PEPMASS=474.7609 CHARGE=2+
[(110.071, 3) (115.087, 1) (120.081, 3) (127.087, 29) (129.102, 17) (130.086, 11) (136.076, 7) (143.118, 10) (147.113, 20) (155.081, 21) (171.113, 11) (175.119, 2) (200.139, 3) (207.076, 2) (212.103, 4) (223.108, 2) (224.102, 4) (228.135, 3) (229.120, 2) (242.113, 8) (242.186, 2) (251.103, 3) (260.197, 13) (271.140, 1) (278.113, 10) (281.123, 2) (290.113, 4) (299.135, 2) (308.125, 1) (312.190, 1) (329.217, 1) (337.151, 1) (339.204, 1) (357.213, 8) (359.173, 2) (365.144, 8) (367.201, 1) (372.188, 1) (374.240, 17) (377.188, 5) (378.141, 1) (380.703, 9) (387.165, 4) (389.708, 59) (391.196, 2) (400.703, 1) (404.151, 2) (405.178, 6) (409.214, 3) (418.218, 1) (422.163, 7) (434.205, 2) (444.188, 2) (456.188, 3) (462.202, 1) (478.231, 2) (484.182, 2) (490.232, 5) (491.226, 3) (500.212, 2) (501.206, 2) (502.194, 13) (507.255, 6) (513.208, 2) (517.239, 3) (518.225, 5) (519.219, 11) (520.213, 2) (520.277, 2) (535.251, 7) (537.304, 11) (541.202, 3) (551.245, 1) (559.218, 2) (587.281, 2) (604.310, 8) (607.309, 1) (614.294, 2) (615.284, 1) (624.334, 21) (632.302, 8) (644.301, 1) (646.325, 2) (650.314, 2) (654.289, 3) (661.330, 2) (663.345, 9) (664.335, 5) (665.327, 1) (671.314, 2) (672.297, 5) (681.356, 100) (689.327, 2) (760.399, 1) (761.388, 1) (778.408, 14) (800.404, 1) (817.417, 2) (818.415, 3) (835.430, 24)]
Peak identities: y1 +K at 147.11; y2 +L at 260.20; y3 +N at 374.24; y4 +Y at 537.30; y5 +S at 624.33; y6 +G at 681.36; y7 +P at 778.41; y7++ at 389.71; y8 +G at 835.43; y8++ at 418.22; b2 +LG at 171.11; b7 at 689.33; y1-H2O at 129.10; y1-NH3 at 130.09; y2-H2O at 242.19; y3-NH3 at 357.21; y4-NH3 at 520.28; y5-NH3 at 607.31; y6-H2O at 663.35; y6-NH3 at 664.34; y7-H2O at 760.40; y7-NH3 at 761.39; y7-H2O++ at 380.70; y8-H2O at 817.42; y8-H2O++ at 409.21; b7-H2O at 671.31; b7-NH3 at 672.30; a2 at 143.12; a7 at 661.33; int GP-CO at 127.09; int GP at 155.08; int NL-CO at 200.14; int GPG at 212.10; int SY-CO at 223.11; int PGS-H2O at 224.10; int NL at 228.14; int PGS at 242.11; int SY at 251.10; int YN at 278.11; int GSY-H2O at 290.11; int GPGS at 299.14; int GSY at 308.13; int SYN at 365.14; int YNL at 391.20; int PGSY at 405.18; int SYNL at 478.23; int PGSYN at 519.22; int PGSYNL at 632.30; imm Y at 136.08
Possible identities:
1. LGPGSYNLK, 99%
Formula: C43H69N11O13 | Error: -0.4 ppm | Cleavages seen: 8 of 8 | Neutral mass: 947.507 Da

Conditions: Sample details: run type: standard. Peptide fragmentation: HCD. The sample consists of synthetic peptides.